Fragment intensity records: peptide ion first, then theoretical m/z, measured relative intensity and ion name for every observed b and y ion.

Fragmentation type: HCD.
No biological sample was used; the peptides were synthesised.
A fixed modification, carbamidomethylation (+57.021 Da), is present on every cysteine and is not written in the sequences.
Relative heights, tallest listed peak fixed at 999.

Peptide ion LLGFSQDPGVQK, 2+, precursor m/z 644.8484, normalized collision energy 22
{147.113, 487} [y1]
{227.175, 978} [b2]
{275.171, 200} [y2]
{284.197, 284} [b3]
{374.240, 126} [y3]
{429.719, 155} [y8++]
{431.261, 150} [y4]
{431.265, 150} [b4]
{503.254, 146} [y9++]
{518.297, 98} [b5]
{528.314, 744} [y5]
{531.764, 349} [y10++]
{588.306, 582} [y11++]
{643.341, 330} [y6]
{761.383, 523} [b7]
{771.400, 167} [y7]
{858.432, 811} [y8]
{858.436, 811} [b8]
{1062.521, 999} [y10]

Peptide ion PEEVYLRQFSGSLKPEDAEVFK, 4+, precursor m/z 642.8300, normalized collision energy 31
{147.113, 329} [y1]
{197.128, 63} [y3++]
{227.103, 620} [b2]
{294.181, 312} [y2]
{356.145, 343} [b3]
{393.250, 94} [y3]
{444.235, 44} [b7++]
{455.214, 152} [b4]
{467.729, 999} [y8++]
{508.264, 70} [b8++]
{522.292, 22} [y4]
{531.777, 143} [y9++]
{577.974, 36} [b15+++]
{581.798, 53} [b9++]
{588.319, 17} [y10++]
{593.329, 123} [y5]
{618.277, 45} [b5]
{620.988, 33} [b16+++]
{625.314, 58} [b10++]
{631.835, 31} [y11++]
{651.014, 64} [y17+++]
{653.825, 68} [b11++]
{659.330, 59} [b17+++]
{660.346, 48} [y12++]
{683.009, 35} [b18+++]
{697.341, 127} [b12++]
{703.862, 70} [y13++]
{705.369, 179} [y18+++]
{708.356, 152} [y6]
{726.023, 78} [b19+++]
{731.361, 47} [b6]
{738.392, 142} [y19+++]
{753.883, 41} [b13++]
{759.046, 22} [b20+++]
{777.396, 55} [y14++]
{781.406, 452} [y20+++]
{817.930, 44} [b14++]
{824.420, 361} [y21+++]
{837.399, 119} [y7]
{841.425, 36} [y15++]
{887.462, 26} [b7]
{934.452, 761} [y8]
{1062.547, 35} [y9]
{1088.531, 77} [b19++]
{1162.589, 20} [b9]
{1393.675, 66} [b12]
{1506.759, 30} [b13]

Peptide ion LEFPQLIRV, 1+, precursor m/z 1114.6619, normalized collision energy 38
{243.134, 999} [b2]
{274.187, 188} [y2]
{387.271, 113} [y3]
{390.202, 484} [b3]
{615.314, 343} [b5]
{725.467, 277} [y6]
{728.398, 215} [b6]
{872.535, 956} [y7]

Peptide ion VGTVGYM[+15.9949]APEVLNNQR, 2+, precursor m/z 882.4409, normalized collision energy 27
{157.097, 13} [b2]
{175.119, 45} [y1]
{258.145, 169} [b3]
{303.178, 44} [y2]
{357.213, 45} [b4]
{414.235, 32} [b5]
{417.220, 73} [y3]
{485.259, 35} [y8++]
{520.778, 14} [y9++]
{531.263, 224} [y4]
{577.298, 35} [b6]
{594.296, 34} [y10++]
{644.347, 235} [y5]
{675.827, 47} [y11++]
{704.338, 66} [y12++]
{724.333, 52} [b7]
{743.416, 103} [y6]
{753.872, 125} [y13++]
{795.371, 115} [b8]
{804.396, 45} [y14++]
{832.907, 31} [y15++]
{872.458, 40} [y7]
{892.423, 4} [b9]
{969.511, 999} [y8]
{1021.466, 24} [b10]
{1040.548, 451} [y9]
{1120.534, 23} [b11]
{1187.584, 229} [y10]
{1233.618, 15} [b12]
{1347.661, 6} [b13]
{1350.647, 89} [y11]
{1407.669, 283} [y12]
{1461.704, 4} [b14]
{1506.737, 10} [y13]
{1589.763, 3} [b15]
{1607.785, 2} [y14]

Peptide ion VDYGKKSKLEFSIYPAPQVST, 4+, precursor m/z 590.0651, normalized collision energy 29
{120.066, 336} [y1]
{207.098, 136} [y2]
{215.103, 49} [b2]
{531.277, 136} [y5]
{563.282, 22} [b5]
{602.314, 45} [y6]
{648.353, 77} [b11++]
{691.377, 21} [b6]
{691.869, 158} [b12++]
{699.367, 150} [y7]
{748.411, 999} [b13++]
{829.943, 406} [b14++]
{913.988, 373} [b16++]
{962.514, 25} [b17++]
{1026.544, 92} [b18++]

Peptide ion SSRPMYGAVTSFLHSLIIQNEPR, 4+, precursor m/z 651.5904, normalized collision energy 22
{272.172, 121} [y2]
{322.162, 53} [y5++]
{378.704, 243} [y6++]
{390.179, 52} [b7++]
{425.697, 416} [b8++]
{435.246, 47} [y7++]
{475.232, 309} [b9++]
{515.257, 351} [y4]
{525.755, 194} [b10++]
{585.325, 44} [y15+++]
{643.316, 526} [y5]
{660.375, 73} [y11++]
{733.909, 61} [y12++]
{756.400, 272} [y6]
{758.396, 136} [y20+++]
{777.425, 444} [y13++]
{779.350, 72} [b7]
{827.949, 999} [y14++]
{850.388, 464} [b8]
{867.935, 512} [b16++]
{869.484, 63} [y7]
{877.483, 333} [y15++]
{924.477, 912} [b17++]
{941.513, 60} [y17++]
{949.456, 131} [b9]
{981.019, 164} [b18++]

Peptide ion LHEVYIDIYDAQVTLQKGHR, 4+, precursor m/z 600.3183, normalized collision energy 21
{175.119, 6} [y1]
{251.150, 18} [b2]
{321.666, 6} [b5++]
{356.209, 4} [y9+++]
{369.199, 10} [y3]
{369.722, 9} [y6++]
{378.208, 35} [b6++]
{379.888, 8} [y10+++]
{380.193, 10} [b3]
{418.230, 15} [y11+++]
{420.246, 25} [y7++]
{435.721, 147} [b7++]
{469.780, 46} [y8++]
{472.585, 224} [y12+++]
{479.261, 49} [b4]
{492.263, 105} [b8++]
{497.294, 4} [y4]
{510.279, 94} [y13+++]
{533.809, 101} [y9++]
{548.622, 38} [y14+++]
{569.328, 244} [y10++]
{573.795, 25} [b9++]
{586.316, 133} [y15+++]
{625.353, 7} [y5]
{626.841, 773} [y11++]
{631.309, 25} [b10++]
{642.325, 222} [b5]
{666.827, 9} [b11++]
{708.373, 999} [y12++]
{755.409, 73} [b6]
{764.915, 144} [y13++]
{822.429, 224} [y14++]
{839.485, 10} [y7]
{870.436, 369} [b7]
{983.520, 154} [b8]
{1146.583, 5} [b9]

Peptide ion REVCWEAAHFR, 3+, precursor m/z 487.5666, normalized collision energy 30
{175.119, 118} [y1]
{230.127, 216} [y3++]
{265.645, 142} [y4++]
{273.129, 32} [b4++]
{286.151, 54} [b2]
{301.164, 185} [y5++]
{322.187, 190} [y2]
{365.685, 31} [y6++]
{366.168, 79} [b5++]
{385.219, 270} [b3]
{430.690, 75} [b6++]
{458.725, 19} [y7++]
{459.246, 399} [y3]
{466.208, 21} [b7++]
{530.283, 532} [y4]
{538.740, 12} [y8++]
{545.250, 933} [b4]
{570.256, 13} [b9++]
{601.320, 999} [y5]
{652.796, 14} [y10++]
{730.363, 390} [y6]
{731.329, 583} [b5]
{860.372, 270} [b6]
{916.442, 80} [y7]
{931.409, 106} [b7]
{1002.446, 70} [b8]
{1076.473, 4} [y8]

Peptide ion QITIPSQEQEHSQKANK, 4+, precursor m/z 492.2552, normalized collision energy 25
{131.081, 2} [y2++]
{147.113, 6} [y1]
{242.150, 31} [b2]
{261.156, 4} [y2]
{332.193, 9} [y3]
{338.193, 3} [y6++]
{343.198, 14} [b3]
{357.184, 5} [y9+++]
{400.199, 10} [y10+++]
{406.722, 14} [y7++]
{442.885, 15} [y11+++]
{456.282, 75} [b4]
{460.288, 4} [y4]
{471.244, 26} [y8++]
{471.895, 5} [y12+++]
{504.246, 999} [y13+++]
{535.273, 72} [y9++]
{541.941, 56} [y14+++]
{553.334, 4} [b5]
{575.624, 12} [y15+++]
{599.794, 225} [y10++]
{607.303, 14} [b16+++]
{640.366, 5} [b6]
{646.318, 12} [b11++]
{663.823, 146} [y11++]
{675.378, 11} [y6]
{689.833, 21} [b12++]
{707.339, 133} [y12++]
{755.866, 274} [y13++]
{812.437, 5} [y7]